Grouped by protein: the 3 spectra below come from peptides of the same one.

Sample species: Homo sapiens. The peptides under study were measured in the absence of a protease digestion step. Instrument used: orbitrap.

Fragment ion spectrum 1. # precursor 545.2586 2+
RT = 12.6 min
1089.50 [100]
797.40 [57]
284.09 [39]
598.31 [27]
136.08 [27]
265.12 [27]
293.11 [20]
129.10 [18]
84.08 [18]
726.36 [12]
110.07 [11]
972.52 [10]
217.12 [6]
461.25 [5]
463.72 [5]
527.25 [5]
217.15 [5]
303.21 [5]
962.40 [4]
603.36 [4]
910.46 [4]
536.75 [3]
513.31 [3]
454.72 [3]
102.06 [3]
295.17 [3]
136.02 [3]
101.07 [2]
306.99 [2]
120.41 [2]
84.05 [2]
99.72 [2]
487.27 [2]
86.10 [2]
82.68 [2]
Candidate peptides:
1. YEAQHRQSA [99%]
Matched peaks: [(1089.50, "precursor"), (797.40, "y7"), (598.31, "y5"), (136.08, "immonium Y"), (265.12, "a2"), (293.11, "b2"), (726.36, "y6"), (110.07, "immonium H"), (461.25, "y4"), (463.72, "y8^2+"), (536.75, "precursor-NH3^2+"), (454.72, "y8-H2O^2+"), (102.06, "immonium E"), (101.07, "immonium Q"), (84.05, "immonium E-H2O")]

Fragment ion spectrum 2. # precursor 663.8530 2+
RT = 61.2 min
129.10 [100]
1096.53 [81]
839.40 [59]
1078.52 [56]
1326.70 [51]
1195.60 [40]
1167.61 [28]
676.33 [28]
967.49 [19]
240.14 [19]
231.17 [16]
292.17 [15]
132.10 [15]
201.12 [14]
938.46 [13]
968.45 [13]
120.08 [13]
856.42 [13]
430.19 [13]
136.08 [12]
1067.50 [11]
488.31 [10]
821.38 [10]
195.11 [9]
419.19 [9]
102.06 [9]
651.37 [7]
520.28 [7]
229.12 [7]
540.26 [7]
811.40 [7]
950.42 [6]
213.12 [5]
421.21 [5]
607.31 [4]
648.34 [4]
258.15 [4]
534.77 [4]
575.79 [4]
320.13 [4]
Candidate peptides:
1. KEGDFVYKEVI [99%]
Matched peaks: [(1096.53, "b9"), (839.40, "b7"), (1078.52, "b9-H2O"), (1326.70, "precursor"), (1195.60, "b10"), (1167.61, "a10"), (676.33, "b6"), (967.49, "b8"), (240.14, "b2-H2O"), (231.17, "y2"), (292.17, "int(YK)"), (132.10, "y1"), (201.12, "int(EV-CO)"), (120.08, "immonium F"), (430.19, "b4"), (136.08, "immonium Y"), (488.31, "y4"), (821.38, "b7-H2O"), (419.19, "int(GDFV)"), (102.06, "immonium E"), (651.37, "y5"), (520.28, "int(VYKE)"), (229.12, "int(EV)"), (540.26, "b9-NH3^2+"), (811.40, "a7"), (648.34, "a6"), (258.15, "b2"), (320.13, "int(GDF)")]

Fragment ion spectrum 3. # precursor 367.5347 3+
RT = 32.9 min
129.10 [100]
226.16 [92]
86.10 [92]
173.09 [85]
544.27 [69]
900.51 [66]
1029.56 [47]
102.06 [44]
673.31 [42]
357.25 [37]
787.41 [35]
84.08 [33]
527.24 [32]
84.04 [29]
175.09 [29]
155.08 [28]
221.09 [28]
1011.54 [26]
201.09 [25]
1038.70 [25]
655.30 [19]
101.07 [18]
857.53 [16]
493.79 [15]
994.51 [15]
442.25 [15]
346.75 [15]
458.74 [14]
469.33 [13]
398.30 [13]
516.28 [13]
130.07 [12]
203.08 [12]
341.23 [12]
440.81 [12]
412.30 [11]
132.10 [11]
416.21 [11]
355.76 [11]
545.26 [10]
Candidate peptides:
1. AEQRMQPKI [95%]
Matched peaks: [(86.10, "immonium L/I"), (173.09, "a2"), (544.27, "int(QRMQ)"), (900.51, "y7"), (1029.56, "y8"), (102.06, "immonium E"), (357.25, "y3"), (84.08, "immonium K-NH3"), (84.04, "immonium E-H2O"), (1011.54, "y8-H2O"), (201.09, "b2"), (101.07, "immonium Q"), (442.25, "y7-NH3^2+"), (132.10, "y1"), (416.21, "int(QRM)")]

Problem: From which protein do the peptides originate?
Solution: SAM and SH3 domain-containing protein 1 (SASH1, O94885).

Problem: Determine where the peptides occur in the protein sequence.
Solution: YEAQHRQSA (213-221), KEGDFVYKEVI (430-440), AEQRMQPKI (972-980).

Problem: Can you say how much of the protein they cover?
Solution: Covered: 29 of 1247 residues = 2%.